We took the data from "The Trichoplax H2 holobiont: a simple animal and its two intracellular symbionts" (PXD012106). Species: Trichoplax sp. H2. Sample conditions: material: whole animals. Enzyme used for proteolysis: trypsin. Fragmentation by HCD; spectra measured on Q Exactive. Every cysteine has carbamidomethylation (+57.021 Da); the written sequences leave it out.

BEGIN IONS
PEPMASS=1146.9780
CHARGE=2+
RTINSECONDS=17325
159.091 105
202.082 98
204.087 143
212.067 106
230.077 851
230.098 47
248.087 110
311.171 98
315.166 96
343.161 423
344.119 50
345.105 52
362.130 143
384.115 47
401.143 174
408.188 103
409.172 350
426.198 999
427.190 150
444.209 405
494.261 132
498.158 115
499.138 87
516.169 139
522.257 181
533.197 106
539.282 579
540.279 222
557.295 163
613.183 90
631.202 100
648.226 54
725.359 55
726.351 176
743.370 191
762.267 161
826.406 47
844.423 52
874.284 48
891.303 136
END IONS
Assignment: DNLTLWTTDNEVENDGNNDN
Chance of being right: 0.99
Modifications: none | Elemental formula: C92H137N27O42 | Theoretical neutral mass: 2291.9414 Da | Error: +0.0 ppm | Cleavages seen: 12 of 19 | From protein: 14-3-3 domain-containing protein (TRIADDRAFT_63361, B3S468) | Neutral mass: 2291.941 Da
Assigned peaks: 159.091 = imm(W), 202.082 = a(2), 212.067 = b(2)-H2O, 230.077 = b(2), 248.087 = y(2), 315.166 = a(3), 343.161 = b(3), 344.119 = y(3)-H2O, 345.105 = y(3)-NH3, 362.130 = y(3), 401.143 = NDGN internal, 426.198 = b(4)-H2O, 427.190 = b(4)-NH3, 444.209 = b(4), 516.169 = y(5)-NH3, 533.197 = y(5), 539.282 = b(5)-H2O, 557.295 = b(5), 631.202 = y(6)-NH3, 648.226 = y(6), 725.359 = b(6)-H2O, 726.351 = b(6)-NH3, 743.370 = b(6), 762.267 = y(7), 826.406 = b(7)-H2O, 844.423 = b(7), 874.284 = y(8)-NH3, 891.303 = y(8)